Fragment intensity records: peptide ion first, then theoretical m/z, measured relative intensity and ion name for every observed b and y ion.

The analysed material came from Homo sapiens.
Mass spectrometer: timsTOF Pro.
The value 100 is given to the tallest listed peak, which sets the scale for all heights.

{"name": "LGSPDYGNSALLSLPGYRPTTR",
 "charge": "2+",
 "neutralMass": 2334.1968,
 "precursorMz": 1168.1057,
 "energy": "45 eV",
 "mz": [276.167, 474.267, 633.288, 793.432, 891.384, 962.421, 1188.589, 1260.706, 1373.790, 1388.706],
 "abundance": [100, 68, 45, 40, 85, 57, 66, 89, 35, 83],
 "ion": ["y2", "y4", "b6", "y6", "b9", "b10", "b12", "y11", "y12", "b14"]}

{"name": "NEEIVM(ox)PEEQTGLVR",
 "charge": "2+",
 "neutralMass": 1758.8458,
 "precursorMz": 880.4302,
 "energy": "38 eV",
 "mz": [373.135, 486.219, 545.341, 585.288, 732.323, 1028.537],
 "abundance": [87, 78, 47, 100, 45, 40],
 "ion": ["b3", "b4", "y5", "b5", "b6", "y9"]}

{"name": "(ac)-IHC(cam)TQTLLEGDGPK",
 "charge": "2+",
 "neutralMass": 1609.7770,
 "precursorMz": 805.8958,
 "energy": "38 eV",
 "mz": [293.161, 301.187, 453.191, 473.235, 554.239, 602.278, 682.298, 715.362, 783.345, 828.446, 896.429, 929.494, 1009.514, 1057.552, 1138.556, 1158.600, 1310.604, 1318.631],
 "abundance": [47, 100, 19, 75, 29, 41, 46, 44, 30, 80, 54, 48, 21, 29, 20, 60, 17, 29],
 "ion": ["b2", "y3", "b3", "y5", "b4", "y6", "b5", "y7", "b6", "y8", "b7", "y9", "b8", "y10", "b9", "y11", "b11", "y12"]}

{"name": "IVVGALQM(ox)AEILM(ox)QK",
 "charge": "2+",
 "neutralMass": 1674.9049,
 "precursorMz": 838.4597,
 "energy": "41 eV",
 "mz": [213.160, 275.171, 312.228, 369.250, 422.207, 440.287, 535.291, 553.371, 648.375, 681.429, 777.417, 828.465, 848.455, 899.502, 995.490, 1028.545, 1123.549, 1141.629, 1236.633, 1307.670, 1364.691],
 "abundance": [12, 8, 23, 34, 100, 33, 48, 23, 18, 37, 9, 31, 21, 17, 17, 21, 20, 3, 8, 11, 3],
 "ion": ["b2", "y2", "b3", "b4", "y3", "b5", "y4", "b6", "y5", "b7", "y6", "b8", "y7", "b9", "y8", "b10", "y9", "b11", "y10", "y11", "y12"]}

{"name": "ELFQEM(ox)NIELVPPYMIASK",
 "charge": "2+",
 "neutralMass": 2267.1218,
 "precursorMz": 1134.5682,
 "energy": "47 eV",
 "mz": [234.145, 243.134, 305.182, 390.202, 418.266, 518.261, 549.307, 647.304, 712.370, 794.339, 809.423, 906.475, 908.382, 1005.544, 1021.466, 1118.628, 1150.509, 1247.670, 1263.593, 1360.755, 1362.661, 1459.714],
 "abundance": [9, 9, 27, 12, 6, 7, 13, 13, 4, 4, 9, 100, 16, 12, 10, 4, 9, 10, 12, 11, 14, 5],
 "ion": ["y2", "b2", "y3", "b3", "y4", "b4", "y5", "b5", "y6", "b6", "y7", "y8", "b7", "y9", "b8", "y10", "b9", "y11", "b10", "y12", "b11", "b12"]}

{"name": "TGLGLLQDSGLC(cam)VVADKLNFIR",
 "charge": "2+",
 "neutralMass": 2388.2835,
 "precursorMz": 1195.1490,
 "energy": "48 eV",
 "mz": [329.182, 442.266, 549.314, 555.350, 683.409, 790.493, 976.557, 1484.778],
 "abundance": [89, 68, 100, 59, 69, 47, 32, 28],
 "ion": ["b4", "b5", "y4", "b6", "b7", "y6", "y8", "b15"]}

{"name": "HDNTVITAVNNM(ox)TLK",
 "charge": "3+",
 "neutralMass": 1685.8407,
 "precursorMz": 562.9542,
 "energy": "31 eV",
 "mz": [253.093, 340.672, 361.245, 367.136, 391.196, 453.739, 468.184, 504.263, 508.280, 567.252, 622.323, 680.336, 736.366, 781.384, 835.434, 852.421, 906.471, 1007.519],
 "abundance": [18, 34, 59, 17, 17, 28, 84, 16, 32, 100, 40, 40, 46, 19, 16, 12, 45, 13],
 "ion": ["b2", "b6 2+", "y3", "b3", "b7 2+", "y8 2+", "b4", "y9 2+", "y4", "b5", "y5", "b6", "y6", "b7", "y7", "b8", "y8", "y9"]}

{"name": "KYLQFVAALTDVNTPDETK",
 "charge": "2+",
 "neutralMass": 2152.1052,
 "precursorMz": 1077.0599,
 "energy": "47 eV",
 "mz": [405.250, 533.308, 589.283, 680.377, 690.330, 804.373, 903.442, 1034.603, 1119.516, 1303.638],
 "abundance": [34, 87, 28, 63, 100, 62, 29, 63, 13, 28],
 "ion": ["b3", "b4", "y5", "b5", "y6", "y7", "y8", "b9", "y10", "y12"]}

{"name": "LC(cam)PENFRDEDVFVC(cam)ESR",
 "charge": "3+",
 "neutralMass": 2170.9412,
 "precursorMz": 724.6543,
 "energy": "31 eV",
 "mz": [262.151, 274.122, 551.224, 650.293, 706.317, 896.429, 901.394, 949.921, 1029.936, 1032.457],
 "abundance": [36, 80, 58, 58, 11, 43, 37, 100, 50, 76],
 "ion": ["y2", "b2", "y4", "y5", "y11 2+", "y7", "y14 2+", "y15 2+", "y16 2+", "b8"]}

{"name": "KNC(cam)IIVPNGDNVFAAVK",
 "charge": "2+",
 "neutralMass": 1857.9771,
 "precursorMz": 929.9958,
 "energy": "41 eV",
 "mz": [243.145, 246.181, 317.218, 516.260, 629.344, 634.392, 728.412, 748.435, 825.465, 920.484, 1131.579, 1225.599, 1230.648, 1343.732],
 "abundance": [6, 28, 31, 27, 57, 40, 100, 33, 19, 19, 20, 12, 29, 26],
 "ion": ["b2", "y2", "y3", "b4", "b5", "y6", "b6", "y7", "b7", "y9", "y11", "b11", "y12", "y13"]}

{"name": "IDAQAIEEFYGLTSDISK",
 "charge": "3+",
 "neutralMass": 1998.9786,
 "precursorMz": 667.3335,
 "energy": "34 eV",
 "mz": [300.155, 347.229, 382.213, 428.214, 462.256, 492.256, 499.251, 549.288, 565.790, 612.335, 650.336, 741.378, 751.375, 763.420, 820.441, 870.420, 886.441, 983.504, 1017.489],
 "abundance": [19, 50, 45, 20, 30, 55, 80, 32, 60, 18, 100, 22, 28, 42, 81, 52, 16, 53, 7],
 "ion": ["b3", "y3", "y7 2+", "b4", "y4", "y9 2+", "b5", "y5", "y10 2+", "b6", "y6", "b7", "y13 2+", "y7", "y8", "b8", "y16 2+", "y9", "b9"]}

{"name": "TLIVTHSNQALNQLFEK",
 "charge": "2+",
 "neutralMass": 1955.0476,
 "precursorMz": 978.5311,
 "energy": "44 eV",
 "mz": [215.139, 276.155, 328.223, 423.224, 427.292, 528.339, 536.308, 664.366, 665.398, 752.430, 778.409, 866.473, 891.493, 962.531, 994.532, 1065.569, 1090.589, 1178.653, 1204.632, 1291.664, 1292.696, 1428.723, 1533.838, 1628.839],
 "abundance": [38, 58, 100, 58, 67, 60, 51, 54, 19, 58, 75, 21, 28, 66, 28, 33, 47, 44, 9, 41, 17, 70, 34, 29],
 "ion": ["b2", "y2", "b3", "y3", "b4", "b5", "y4", "y5", "b6", "b7", "y6", "b8", "y7", "y8", "b9", "b10", "y9", "b11", "y10", "y11", "b12", "y12", "b14", "y14"]}

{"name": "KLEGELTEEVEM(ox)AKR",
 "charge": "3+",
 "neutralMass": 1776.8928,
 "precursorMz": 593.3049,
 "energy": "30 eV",
 "mz": [242.186, 303.214, 325.668, 371.229, 374.251, 375.202, 386.216, 428.250, 439.724, 504.245, 515.259, 521.286, 554.769, 557.293, 611.311, 629.314, 650.329, 670.377, 704.343, 738.350, 749.397, 768.864, 771.425, 825.406, 878.440, 900.467, 1007.483, 1029.510, 1108.530, 1128.578],
 "abundance": [17, 3, 28, 28, 27, 32, 20, 13, 18, 23, 15, 38, 28, 66, 35, 29, 100, 41, 15, 11, 22, 16, 8, 16, 21, 8, 18, 16, 16, 17],
 "ion": ["b2", "y2", "y5 2+", "b3", "y3", "y6 2+", "b7 2+", "b4", "y7 2+", "y8 2+", "b9 2+", "y4", "y9 2+", "b5", "y10 2+", "b11 2+", "y5", "b6", "y12 2+", "b13 2+", "y6", "y13 2+", "b7", "y14 2+", "y7", "b8", "y8", "b9", "y9", "b10"]}